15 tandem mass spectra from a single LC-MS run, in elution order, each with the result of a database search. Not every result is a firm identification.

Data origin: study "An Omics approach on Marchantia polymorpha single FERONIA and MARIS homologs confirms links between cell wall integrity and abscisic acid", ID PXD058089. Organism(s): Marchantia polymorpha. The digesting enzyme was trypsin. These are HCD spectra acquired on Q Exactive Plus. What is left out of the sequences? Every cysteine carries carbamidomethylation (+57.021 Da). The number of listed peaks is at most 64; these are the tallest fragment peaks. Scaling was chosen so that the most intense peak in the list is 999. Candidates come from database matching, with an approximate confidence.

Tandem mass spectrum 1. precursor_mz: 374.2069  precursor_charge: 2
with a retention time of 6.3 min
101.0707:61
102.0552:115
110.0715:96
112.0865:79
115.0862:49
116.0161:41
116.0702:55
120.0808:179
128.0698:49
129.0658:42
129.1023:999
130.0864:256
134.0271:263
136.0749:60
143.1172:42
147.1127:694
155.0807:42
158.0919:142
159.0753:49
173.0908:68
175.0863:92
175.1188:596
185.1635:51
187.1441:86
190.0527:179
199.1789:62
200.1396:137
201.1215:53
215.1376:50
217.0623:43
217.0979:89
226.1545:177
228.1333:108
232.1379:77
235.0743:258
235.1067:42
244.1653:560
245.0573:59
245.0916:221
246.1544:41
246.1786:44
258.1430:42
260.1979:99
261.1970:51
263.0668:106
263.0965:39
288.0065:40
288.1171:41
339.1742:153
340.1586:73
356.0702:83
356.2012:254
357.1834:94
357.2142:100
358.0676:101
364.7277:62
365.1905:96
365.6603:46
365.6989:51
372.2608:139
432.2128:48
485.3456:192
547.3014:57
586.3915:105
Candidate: ISGVM(ox)PK (0.60)
Neutral mass: 746.399 Da
Explained peaks:
101.0707:61 ?
102.0552:115 ?
110.0715:96 ?
112.0865:79 ?
115.0862:49 ?
116.0161:41 ?
116.0702:55 ?
120.0808:179 ?
128.0698:49 ?
129.0658:42 ?
129.1023:999 y1-H2O
130.0864:256 y1-NH3
134.0271:263 ?
136.0749:60 ?
143.1172:42 ?
147.1127:694 y1
155.0807:42 ?
158.0919:142 ?
159.0753:49 ?
173.0908:68 ?
175.0863:92 ?
175.1188:596 ?
185.1635:51 ?
187.1441:86 ?
190.0527:179 ?
199.1789:62 ?
200.1396:137 ?
201.1215:53 b2
215.1376:50 ?
217.0623:43 ?
217.0979:89 ?
226.1545:177 y2-H2O
228.1333:108 ?
232.1379:77 ?
235.0743:258 ?
235.1067:42 ?
244.1653:560 y2
245.0573:59 ?
245.0916:221 ?
246.1544:41 ?
246.1786:44 ?
258.1430:42 b3
260.1979:99 ?
261.1970:51 ?
263.0668:106 ?
263.0965:39 ?
288.0065:40 ?
288.1171:41 ?
339.1742:153 ?
340.1586:73 ?
356.0702:83 ?
356.2012:254 ?
357.1834:94 ?
357.2142:100 b4
358.0676:101 ?
364.7277:62 ?
365.1905:96 ?
365.6603:46 ?
365.6989:51 p-NH3++
372.2608:139 ?
432.2128:48 ?
485.3456:192 ?
547.3014:57 y5
586.3915:105 ?

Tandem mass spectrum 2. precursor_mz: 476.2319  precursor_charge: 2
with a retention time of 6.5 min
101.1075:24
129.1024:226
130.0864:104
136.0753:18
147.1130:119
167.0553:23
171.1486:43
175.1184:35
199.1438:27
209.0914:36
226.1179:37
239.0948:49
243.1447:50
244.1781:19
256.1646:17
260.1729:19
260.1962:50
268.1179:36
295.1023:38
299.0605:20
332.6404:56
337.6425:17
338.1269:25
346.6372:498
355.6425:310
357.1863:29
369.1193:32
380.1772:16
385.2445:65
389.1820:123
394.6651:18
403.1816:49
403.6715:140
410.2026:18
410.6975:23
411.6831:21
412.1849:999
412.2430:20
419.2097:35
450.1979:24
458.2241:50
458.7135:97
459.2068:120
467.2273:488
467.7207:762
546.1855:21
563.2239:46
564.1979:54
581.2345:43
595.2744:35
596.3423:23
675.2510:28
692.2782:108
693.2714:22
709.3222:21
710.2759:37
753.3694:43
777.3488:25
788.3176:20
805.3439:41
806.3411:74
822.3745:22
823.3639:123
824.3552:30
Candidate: no confident match
Neutral mass: 950.449 Da

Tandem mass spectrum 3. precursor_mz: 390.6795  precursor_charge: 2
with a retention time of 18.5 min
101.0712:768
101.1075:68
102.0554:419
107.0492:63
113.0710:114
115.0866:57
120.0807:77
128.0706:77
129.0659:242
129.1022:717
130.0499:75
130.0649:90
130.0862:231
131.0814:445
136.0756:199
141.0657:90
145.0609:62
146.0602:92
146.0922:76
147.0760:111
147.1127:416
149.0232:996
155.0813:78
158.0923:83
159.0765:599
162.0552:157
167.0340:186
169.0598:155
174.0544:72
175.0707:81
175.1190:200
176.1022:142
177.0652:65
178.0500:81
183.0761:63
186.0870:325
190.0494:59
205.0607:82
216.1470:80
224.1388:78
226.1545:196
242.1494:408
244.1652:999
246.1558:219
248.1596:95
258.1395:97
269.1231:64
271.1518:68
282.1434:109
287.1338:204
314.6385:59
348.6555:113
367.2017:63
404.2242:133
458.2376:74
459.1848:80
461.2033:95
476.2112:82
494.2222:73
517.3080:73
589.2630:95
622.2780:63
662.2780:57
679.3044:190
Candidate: TGQDTMK (0.55)
Neutral mass: 779.344 Da
Explained peaks:
101.0712:768 imm Q
101.1075:68 imm K
102.0554:419 ?
107.0492:63 ?
113.0710:114 ?
115.0866:57 ?
120.0807:77 ?
128.0706:77 ?
129.0659:242 ?
129.1022:717 y1-H2O
130.0499:75 ?
130.0649:90 ?
130.0862:231 y1-NH3
131.0814:445 a2
136.0756:199 ?
141.0657:90 b2-H2O
145.0609:62 ?
146.0602:92 ?
146.0922:76 ?
147.0760:111 ?
147.1127:416 y1
149.0232:996 ?
155.0813:78 ?
158.0923:83 ?
159.0765:599 b2
162.0552:157 ?
167.0340:186 ?
169.0598:155 ?
174.0544:72 ?
175.0707:81 ?
175.1190:200 ?
176.1022:142 ?
177.0652:65 ?
178.0500:81 ?
183.0761:63 ?
186.0870:325 ?
190.0494:59 ?
205.0607:82 ?
216.1470:80 ?
224.1388:78 ?
226.1545:196 ?
242.1494:408 ?
244.1652:999 ?
246.1558:219 ?
248.1596:95 ?
258.1395:97 ?
269.1231:64 b3-H2O
271.1518:68 ?
282.1434:109 ?
287.1338:204 b3
314.6385:59 ?
348.6555:113 ?
367.2017:63 ?
404.2242:133 ?
458.2376:74 ?
459.1848:80 ?
461.2033:95 ?
476.2112:82 y4-H2O
494.2222:73 y4
517.3080:73 ?
589.2630:95 ?
622.2780:63 y5
662.2780:57 y6-NH3
679.3044:190 y6

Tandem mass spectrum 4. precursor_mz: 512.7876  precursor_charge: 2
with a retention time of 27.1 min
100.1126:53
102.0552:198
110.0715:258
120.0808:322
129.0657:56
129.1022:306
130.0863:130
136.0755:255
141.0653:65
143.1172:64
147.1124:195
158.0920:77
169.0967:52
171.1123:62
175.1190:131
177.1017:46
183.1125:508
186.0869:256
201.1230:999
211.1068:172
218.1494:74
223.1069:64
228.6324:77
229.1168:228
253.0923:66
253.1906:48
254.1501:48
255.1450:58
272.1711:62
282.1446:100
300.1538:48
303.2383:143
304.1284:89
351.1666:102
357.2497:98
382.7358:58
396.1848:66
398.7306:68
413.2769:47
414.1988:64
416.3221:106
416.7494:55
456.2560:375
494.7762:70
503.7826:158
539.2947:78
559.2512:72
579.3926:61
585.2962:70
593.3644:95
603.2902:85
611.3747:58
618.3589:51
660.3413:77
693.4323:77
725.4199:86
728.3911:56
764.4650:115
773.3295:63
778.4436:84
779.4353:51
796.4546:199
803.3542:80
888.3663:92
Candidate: not identified
Neutral mass: 1023.561 Da

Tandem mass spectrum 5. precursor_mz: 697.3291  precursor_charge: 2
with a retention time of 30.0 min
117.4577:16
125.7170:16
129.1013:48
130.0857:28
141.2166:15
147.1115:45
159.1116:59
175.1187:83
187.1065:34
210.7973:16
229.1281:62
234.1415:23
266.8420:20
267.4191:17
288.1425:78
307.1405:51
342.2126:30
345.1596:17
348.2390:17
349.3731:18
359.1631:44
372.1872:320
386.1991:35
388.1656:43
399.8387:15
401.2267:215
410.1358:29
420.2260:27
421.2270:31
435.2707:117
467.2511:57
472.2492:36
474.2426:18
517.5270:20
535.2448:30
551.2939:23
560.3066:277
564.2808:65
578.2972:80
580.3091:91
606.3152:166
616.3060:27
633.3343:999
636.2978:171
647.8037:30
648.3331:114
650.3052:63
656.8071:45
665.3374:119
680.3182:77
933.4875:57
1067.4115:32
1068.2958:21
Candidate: unassigned
Neutral mass: 1392.644 Da

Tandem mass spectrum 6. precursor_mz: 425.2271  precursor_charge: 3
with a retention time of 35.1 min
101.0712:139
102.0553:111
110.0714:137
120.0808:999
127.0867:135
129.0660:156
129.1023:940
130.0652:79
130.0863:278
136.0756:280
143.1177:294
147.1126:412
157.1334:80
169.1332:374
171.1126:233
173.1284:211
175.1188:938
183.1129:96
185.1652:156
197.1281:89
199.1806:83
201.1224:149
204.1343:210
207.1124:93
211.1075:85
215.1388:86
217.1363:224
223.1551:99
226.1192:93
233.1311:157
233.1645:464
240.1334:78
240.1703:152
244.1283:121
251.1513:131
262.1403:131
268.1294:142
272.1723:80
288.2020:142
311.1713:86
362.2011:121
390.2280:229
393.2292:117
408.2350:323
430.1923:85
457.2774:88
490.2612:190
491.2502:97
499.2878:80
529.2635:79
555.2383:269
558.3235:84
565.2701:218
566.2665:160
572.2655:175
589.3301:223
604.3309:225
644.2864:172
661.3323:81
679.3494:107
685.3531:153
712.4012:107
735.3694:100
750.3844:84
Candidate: unknown
Neutral mass: 1272.659 Da

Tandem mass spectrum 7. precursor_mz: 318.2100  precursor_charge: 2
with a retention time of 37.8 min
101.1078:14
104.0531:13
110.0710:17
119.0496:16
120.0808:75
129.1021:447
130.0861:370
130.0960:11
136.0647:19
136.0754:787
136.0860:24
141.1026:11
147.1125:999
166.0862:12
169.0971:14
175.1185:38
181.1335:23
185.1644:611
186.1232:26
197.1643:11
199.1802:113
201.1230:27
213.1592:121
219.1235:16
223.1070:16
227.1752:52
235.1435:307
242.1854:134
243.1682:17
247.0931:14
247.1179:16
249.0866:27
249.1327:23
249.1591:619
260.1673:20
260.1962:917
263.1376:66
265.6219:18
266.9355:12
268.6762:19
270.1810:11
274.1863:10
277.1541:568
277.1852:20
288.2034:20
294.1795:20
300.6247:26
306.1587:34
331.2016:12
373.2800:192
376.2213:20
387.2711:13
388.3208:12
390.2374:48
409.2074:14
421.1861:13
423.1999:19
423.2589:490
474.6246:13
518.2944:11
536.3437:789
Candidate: no peptide assigned
Neutral mass: 634.405 Da

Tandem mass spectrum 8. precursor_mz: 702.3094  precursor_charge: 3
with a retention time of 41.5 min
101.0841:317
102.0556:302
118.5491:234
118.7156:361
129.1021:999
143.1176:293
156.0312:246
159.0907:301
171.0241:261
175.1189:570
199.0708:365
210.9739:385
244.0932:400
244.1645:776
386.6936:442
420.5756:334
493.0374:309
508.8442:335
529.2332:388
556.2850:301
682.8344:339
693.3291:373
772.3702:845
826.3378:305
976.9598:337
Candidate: unknown
Neutral mass: 2103.906 Da

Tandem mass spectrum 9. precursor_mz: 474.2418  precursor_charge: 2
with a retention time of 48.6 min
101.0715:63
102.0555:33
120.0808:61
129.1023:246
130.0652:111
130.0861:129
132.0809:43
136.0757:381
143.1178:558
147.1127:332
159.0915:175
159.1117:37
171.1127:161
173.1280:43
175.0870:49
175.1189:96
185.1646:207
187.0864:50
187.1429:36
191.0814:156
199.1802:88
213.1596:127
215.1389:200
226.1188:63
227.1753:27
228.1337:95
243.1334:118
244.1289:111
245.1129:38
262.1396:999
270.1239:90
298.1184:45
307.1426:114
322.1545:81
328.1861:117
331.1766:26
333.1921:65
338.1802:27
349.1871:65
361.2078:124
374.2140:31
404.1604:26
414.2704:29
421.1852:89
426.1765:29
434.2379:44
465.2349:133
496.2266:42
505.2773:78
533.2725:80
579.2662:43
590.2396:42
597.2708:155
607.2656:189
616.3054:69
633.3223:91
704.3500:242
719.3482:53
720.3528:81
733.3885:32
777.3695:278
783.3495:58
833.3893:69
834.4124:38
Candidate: AVGIWNCK (0.98)
Neutral mass: 946.469 Da
Explained peaks:
101.0715:63 ?
102.0555:33 ?
120.0808:61 ?
129.1023:246 y1-H2O
130.0652:111 ?
130.0861:129 y1-NH3
132.0809:43 ?
136.0757:381 ?
143.1178:558 a2
147.1127:332 y1
159.0915:175 imm W
159.1117:37 ?
171.1127:161 b2
173.1280:43 ?
175.0870:49 ?
175.1189:96 ?
185.1646:207 ?
187.0864:50 ?
187.1429:36 ?
191.0814:156 ?
199.1802:88 ?
213.1596:127 ?
215.1389:200 ?
226.1188:63 ?
227.1753:27 ?
228.1337:95 b3
243.1334:118 ?
244.1289:111 ?
245.1129:38 ?
262.1396:999 ?
270.1239:90 ?
298.1184:45 ?
307.1426:114 y2
322.1545:81 ?
328.1861:117 ?
331.1766:26 ?
333.1921:65 ?
338.1802:27 ?
349.1871:65 ?
361.2078:124 ?
374.2140:31 ?
404.1604:26 y3-NH3
414.2704:29 ?
421.1852:89 y3
426.1765:29 ?
434.2379:44 ?
465.2349:133 p-H2O++
496.2266:42 ?
505.2773:78 ?
533.2725:80 ?
579.2662:43 ?
590.2396:42 y4-NH3
597.2708:155 ?
607.2656:189 y4
616.3054:69 ?
633.3223:91 ?
704.3500:242 ?
719.3482:53 ?
720.3528:81 y5
733.3885:32 ?
777.3695:278 y6
783.3495:58 ?
833.3893:69 ?
834.4124:38 ?

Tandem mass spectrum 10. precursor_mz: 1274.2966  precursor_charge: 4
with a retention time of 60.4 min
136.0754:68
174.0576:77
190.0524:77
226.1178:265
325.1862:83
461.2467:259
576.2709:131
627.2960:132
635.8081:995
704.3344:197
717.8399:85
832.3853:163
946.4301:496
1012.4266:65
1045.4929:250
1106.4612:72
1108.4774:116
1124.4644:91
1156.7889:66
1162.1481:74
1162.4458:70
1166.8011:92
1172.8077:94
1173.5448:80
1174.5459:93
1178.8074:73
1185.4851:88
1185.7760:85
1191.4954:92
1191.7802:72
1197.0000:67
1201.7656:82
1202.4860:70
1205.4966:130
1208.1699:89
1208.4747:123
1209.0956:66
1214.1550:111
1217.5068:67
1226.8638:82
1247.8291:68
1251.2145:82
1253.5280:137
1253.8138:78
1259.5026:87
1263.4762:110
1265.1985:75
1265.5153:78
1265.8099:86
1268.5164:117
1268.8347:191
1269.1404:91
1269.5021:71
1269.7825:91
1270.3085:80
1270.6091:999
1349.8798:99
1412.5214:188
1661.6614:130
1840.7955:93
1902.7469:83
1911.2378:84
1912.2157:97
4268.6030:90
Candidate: none found
Neutral mass: 5093.157 Da

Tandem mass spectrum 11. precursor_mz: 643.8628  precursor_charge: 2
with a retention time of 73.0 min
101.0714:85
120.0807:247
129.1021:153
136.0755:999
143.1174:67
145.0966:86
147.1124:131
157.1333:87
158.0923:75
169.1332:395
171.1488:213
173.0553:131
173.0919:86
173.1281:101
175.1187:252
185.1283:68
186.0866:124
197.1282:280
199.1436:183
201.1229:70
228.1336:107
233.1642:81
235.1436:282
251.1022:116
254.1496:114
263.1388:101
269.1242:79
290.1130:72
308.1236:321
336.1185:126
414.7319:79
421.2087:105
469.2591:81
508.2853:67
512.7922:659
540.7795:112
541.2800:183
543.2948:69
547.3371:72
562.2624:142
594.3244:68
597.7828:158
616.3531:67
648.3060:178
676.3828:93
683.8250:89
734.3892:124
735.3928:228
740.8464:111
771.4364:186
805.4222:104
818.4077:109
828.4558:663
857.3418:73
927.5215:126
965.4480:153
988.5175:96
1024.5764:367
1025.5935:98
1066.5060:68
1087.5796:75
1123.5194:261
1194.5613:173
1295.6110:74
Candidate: VYPVGPLESAVR (0.85)
Neutral mass: 1285.711 Da
Explained peaks:
101.0714:85 ?
120.0807:247 ?
129.1021:153 ?
136.0755:999 imm Y
143.1174:67 ?
145.0966:86 ?
147.1124:131 ?
157.1333:87 ?
158.0923:75 y1-NH3
169.1332:395 ?
171.1488:213 ?
173.0553:131 ?
173.0919:86 ?
173.1281:101 ?
175.1187:252 y1
185.1283:68 ?
186.0866:124 ?
197.1282:280 ?
199.1436:183 ?
201.1229:70 ?
228.1336:107 ?
233.1642:81 ?
235.1436:282 a2
251.1022:116 ?
254.1496:114 PVG internal
263.1388:101 b2
269.1242:79 ?
290.1130:72 ?
308.1236:321 ?
336.1185:126 ?
414.7319:79 y8++
421.2087:105 ?
469.2591:81 ?
508.2853:67 ?
512.7922:659 y10++
540.7795:112 ?
541.2800:183 ?
543.2948:69 ?
547.3371:72 ?
562.2624:142 ?
594.3244:68 y11++
597.7828:158 ?
616.3531:67 ?
648.3060:178 ?
676.3828:93 ?
683.8250:89 ?
734.3892:124 ?
735.3928:228 ?
740.8464:111 ?
771.4364:186 y7
805.4222:104 ?
818.4077:109 ?
828.4558:663 y8
857.3418:73 ?
927.5215:126 y9
965.4480:153 ?
988.5175:96 ?
1024.5764:367 y10
1025.5935:98 ?
1066.5060:68 ?
1087.5796:75 ?
1123.5194:261 ?
1194.5613:173 ?
1295.6110:74 ?

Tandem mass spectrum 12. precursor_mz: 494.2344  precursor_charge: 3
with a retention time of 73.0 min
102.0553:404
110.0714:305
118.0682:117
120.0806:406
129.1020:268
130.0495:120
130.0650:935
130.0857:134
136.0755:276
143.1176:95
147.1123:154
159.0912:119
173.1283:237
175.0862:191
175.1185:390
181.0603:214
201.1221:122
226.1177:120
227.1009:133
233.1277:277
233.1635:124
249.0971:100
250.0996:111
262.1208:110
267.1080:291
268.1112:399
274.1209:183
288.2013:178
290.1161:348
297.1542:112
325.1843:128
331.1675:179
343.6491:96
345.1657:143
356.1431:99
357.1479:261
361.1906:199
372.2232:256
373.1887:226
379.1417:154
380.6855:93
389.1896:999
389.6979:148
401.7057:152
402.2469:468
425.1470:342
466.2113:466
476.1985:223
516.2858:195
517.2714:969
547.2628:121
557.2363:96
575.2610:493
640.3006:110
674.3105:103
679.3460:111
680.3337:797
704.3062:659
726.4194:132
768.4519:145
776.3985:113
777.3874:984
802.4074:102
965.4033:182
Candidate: unidentified
Neutral mass: 1479.681 Da

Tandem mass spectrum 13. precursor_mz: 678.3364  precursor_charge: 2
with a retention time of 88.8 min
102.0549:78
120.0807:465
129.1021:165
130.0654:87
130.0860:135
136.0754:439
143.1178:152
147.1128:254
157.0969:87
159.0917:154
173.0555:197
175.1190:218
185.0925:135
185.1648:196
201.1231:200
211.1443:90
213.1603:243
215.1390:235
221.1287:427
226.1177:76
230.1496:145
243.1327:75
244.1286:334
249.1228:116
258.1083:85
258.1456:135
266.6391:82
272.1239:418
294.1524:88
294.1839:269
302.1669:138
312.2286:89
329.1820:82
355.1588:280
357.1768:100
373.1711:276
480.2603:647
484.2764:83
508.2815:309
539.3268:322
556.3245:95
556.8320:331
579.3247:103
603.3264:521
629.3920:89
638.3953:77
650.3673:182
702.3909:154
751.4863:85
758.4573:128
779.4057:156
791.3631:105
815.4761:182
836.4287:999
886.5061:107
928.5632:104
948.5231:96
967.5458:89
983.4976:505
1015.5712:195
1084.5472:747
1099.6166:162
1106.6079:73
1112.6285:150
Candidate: unassigned
Neutral mass: 1354.658 Da

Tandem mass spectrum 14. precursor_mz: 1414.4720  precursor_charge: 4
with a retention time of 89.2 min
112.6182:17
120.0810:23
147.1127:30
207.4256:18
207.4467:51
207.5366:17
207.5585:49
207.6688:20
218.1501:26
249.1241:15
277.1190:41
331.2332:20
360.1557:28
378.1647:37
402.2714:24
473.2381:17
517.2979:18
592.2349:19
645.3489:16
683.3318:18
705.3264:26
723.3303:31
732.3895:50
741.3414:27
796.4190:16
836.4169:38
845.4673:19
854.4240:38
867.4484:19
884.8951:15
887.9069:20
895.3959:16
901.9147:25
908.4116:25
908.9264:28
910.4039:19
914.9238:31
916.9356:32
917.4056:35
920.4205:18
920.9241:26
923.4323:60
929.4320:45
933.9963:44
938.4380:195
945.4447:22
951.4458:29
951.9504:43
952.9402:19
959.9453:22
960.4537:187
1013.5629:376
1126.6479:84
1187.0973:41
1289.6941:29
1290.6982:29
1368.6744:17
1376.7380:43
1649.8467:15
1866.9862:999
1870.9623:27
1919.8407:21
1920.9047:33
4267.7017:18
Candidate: no peptide assigned
Neutral mass: 5653.859 Da

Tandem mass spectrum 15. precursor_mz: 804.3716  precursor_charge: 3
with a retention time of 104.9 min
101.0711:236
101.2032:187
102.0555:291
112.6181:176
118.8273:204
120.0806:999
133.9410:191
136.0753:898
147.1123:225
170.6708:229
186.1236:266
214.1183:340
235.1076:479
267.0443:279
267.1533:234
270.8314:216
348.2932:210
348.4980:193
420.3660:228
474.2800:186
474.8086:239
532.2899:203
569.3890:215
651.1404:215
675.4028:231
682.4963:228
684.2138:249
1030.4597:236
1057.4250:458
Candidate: unassigned
Neutral mass: 2410.093 Da